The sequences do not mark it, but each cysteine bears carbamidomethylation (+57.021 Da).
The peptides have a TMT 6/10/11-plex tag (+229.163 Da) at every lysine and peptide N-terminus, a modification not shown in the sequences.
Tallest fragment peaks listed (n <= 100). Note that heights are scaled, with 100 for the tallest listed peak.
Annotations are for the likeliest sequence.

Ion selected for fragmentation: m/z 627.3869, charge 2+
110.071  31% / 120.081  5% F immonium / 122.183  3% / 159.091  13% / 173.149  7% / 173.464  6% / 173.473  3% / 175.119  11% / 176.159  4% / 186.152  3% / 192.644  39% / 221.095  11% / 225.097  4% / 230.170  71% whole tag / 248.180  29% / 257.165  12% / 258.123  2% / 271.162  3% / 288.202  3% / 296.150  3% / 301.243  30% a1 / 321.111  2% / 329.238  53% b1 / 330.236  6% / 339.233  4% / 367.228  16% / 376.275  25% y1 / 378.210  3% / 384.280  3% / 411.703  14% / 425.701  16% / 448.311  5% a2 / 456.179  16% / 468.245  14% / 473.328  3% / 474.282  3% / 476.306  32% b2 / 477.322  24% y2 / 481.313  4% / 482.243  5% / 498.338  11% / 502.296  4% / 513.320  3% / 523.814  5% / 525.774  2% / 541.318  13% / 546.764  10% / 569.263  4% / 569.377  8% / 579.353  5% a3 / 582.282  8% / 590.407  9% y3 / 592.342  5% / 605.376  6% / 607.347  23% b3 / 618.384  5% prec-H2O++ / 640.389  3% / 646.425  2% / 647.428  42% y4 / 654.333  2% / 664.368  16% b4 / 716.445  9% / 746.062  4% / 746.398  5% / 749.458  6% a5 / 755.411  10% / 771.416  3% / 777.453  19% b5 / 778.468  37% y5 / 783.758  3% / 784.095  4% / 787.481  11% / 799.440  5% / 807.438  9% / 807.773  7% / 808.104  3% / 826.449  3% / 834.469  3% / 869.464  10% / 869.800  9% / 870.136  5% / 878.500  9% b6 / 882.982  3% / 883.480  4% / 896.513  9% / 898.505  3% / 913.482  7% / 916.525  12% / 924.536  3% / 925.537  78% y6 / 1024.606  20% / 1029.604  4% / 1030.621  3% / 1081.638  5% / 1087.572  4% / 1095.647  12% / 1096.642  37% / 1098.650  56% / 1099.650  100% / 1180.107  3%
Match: VFMGLTK, probability 99%
Modifications: only the fixed ones
Calculated mass: 1252.7619 Da
Precursor error: -2.1 ppm
Share of listed intensity explained: 39%
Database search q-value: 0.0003
Protein match: Hydroxymethylglutaryl-CoA synthase (CTHT_0043740, G0S8X1)
Position in protein: 338-344
Species: Chaetomium thermophilum

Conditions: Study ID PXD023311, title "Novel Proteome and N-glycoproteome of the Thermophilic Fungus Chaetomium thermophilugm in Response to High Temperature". The sample is from Thermochaetoides thermophila. Enzyme used for proteolysis: trypsin. Measured on Q Exactive Plus (HCD).